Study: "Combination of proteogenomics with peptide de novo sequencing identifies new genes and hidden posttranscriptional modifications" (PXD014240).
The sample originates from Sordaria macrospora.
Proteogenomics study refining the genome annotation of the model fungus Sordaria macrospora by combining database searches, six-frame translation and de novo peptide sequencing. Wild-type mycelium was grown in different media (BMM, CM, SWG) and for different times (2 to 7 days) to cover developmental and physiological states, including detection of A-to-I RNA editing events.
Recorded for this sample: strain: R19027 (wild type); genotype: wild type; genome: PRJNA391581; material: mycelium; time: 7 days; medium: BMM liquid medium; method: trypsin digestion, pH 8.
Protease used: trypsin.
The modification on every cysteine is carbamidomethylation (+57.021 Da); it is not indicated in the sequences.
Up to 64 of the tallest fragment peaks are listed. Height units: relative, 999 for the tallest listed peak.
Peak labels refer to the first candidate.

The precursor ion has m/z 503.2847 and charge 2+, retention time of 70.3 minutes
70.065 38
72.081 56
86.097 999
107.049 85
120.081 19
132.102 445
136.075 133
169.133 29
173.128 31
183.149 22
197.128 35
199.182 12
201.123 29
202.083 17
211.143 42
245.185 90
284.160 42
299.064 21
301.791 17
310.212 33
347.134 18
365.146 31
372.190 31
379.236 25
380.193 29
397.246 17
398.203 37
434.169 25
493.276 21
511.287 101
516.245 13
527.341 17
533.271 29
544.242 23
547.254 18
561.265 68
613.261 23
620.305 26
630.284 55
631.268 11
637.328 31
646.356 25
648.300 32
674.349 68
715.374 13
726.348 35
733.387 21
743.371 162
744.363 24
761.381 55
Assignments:
86.10	imm L/I
132.10	y1
743.37	b7-H2O
136.08	imm Y
511.29	b5
245.19	y2
561.27	int(PVSNY)
674.35	b6
72.08	imm V
761.38	b7
211.14	b2
284.16	int(PVS)
70.07	imm P
398.20	int(PVSN)
197.13	int(PV)
310.21	b3
648.30	int(PVSNYS)
173.13	int(SL-CO)
365.15	int(SNY)
201.12	int(SL)
169.13	int(PV-CO)
379.24	b4-H2O
646.36	a6
183.15	a2
493.28	b5-H2O
733.39	a7
347.13	int(SNY-H2O)
397.25	b4
202.08	int(SN)
Candidates:
1) IPVSNYSLL (0.99)
Elemental formula: C47H76N10O14; Monoisotopic mass: 1004.5542 Da; Mass error: +0.6 ppm; Backbone bonds with an ion: 7 of 8; Organism: Sordaria macrospora; Observed mass: 1004.555 Da; Order not fixed by the main ion series: I1-P2